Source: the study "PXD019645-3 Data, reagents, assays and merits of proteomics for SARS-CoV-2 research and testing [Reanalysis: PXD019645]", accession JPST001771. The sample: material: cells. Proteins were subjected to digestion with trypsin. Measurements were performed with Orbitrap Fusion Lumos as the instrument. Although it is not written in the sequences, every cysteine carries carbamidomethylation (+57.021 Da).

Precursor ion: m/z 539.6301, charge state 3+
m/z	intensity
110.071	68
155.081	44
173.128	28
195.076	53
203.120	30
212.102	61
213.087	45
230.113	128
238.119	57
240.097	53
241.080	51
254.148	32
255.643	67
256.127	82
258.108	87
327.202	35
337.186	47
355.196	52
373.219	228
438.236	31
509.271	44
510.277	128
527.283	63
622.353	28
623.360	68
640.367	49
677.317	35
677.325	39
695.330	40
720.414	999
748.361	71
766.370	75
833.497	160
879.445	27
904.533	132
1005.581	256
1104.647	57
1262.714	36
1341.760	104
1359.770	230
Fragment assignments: 373.219 [y3], 510.277 [y4], 255.643 [y4^2], 623.360 [y5], 720.414 [y6], 833.497 [y7], 904.533 [y8], 1005.581 [y9], 1104.647 [y10], 1262.714 [y12], 1359.770 [y13], 258.108 [b2], 1341.760 [y13-H2O], 240.097 [b2-H2O], 241.080 [b2-NH3], 695.330 [b7-H2O], 766.370 [b8-H2O], 230.113 [a2], 155.081 [int(PG)], 238.119 [int(PGT-H2O)], 256.127 [int(PGT)], 355.196 [int(PGTV)], 527.283 [int(PGTVTA)], 110.071 [immonium H]
Shortlist:
1. QEPGTVTALPLHPTR, probability 0.99
Modifications: none | Molecular formula: C71H117N21O22 | Precursor mass error: +0.2 ppm | Cleavages seen: 10 of 14 | Neutral mass: 1615.868 Da | Order not fixed by the main ion series: Q1-E2, G4-T5, P13-R15